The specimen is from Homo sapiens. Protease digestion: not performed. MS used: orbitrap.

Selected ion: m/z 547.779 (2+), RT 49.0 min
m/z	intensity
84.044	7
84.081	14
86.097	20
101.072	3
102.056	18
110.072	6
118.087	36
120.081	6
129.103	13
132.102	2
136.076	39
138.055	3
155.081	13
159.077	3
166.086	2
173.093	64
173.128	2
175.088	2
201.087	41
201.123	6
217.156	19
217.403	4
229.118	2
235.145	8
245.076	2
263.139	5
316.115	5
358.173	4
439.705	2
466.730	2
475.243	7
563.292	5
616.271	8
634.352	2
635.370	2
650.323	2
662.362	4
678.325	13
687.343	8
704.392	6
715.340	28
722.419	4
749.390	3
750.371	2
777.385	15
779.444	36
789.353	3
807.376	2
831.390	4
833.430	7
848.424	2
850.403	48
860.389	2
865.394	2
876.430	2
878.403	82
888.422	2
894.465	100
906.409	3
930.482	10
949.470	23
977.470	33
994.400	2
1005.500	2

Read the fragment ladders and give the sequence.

A neutral mass of 1093.543 Da follows from the precursor at m/z 547.779 with charge 2+.

y series | from C-terminus | start H2O + H+ (19.018):
y1 118.087: +99.069 = V
y2 217.156: +99.069 = V
y(n) 722.419: +505.263 = a stretch that the mass alone does not identify
y(n) 779.444: +57.025 = G
y(n) 894.465: +115.021 = D
Mass difference, last y ion to MH+: 200.09 = a gap that fits A + E (order open)

b series, reading in from the N-terminus, initial value a proton (1.007):
b2 201.087: +200.080 = a gap that fits A + E, or C + P (order open)
b3 316.115: +115.028 = D
b(n) 616.271: +300.156 = a stretch that the mass alone does not identify
b(n) 715.340: +99.069 = V
b(n) 878.403: +163.063 = Y
b(n) 977.470: +99.067 = V
From: last b ion; to: whole peptide (MH+ - H2O); difference: 99.07 = V

Given the precursor mass, the b ion at 616.271 and the y ion at 722.419 break bonds that are 243.13 apart: a gap that fits D + K, or R + S (order open)

Combined: <200.080>DG<243.13>VYVV. These steps give only the mass of each gap.

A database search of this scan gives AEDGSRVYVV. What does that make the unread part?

200.080: AE, 200.080 by calculation
243.13: SR, 243.133 by calculation
The whole peptide comes to 1093.540 Da, against 1093.543 measured.

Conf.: 99%
Peak identities:
84.044,immonium E-18
102.056,immonium E
118.087,y(1)
136.076,immonium Y
173.093,a(2)
201.087,b(2)
217.156,y(2)
235.145,internal-VY-28
245.076,internal-ED
263.139,internal-VY
316.115,b(3)
358.173,b(7)(2+)
439.705,b(8)(2+)
616.271,b(6)
687.343,a(7)
715.340,b(7)
722.419,y(6)
779.444,y(7)
850.403,a(8)
860.389,b(8)-18
878.403,b(8)
894.465,y(8)
977.470,b(9)
1005.500,y(9)-18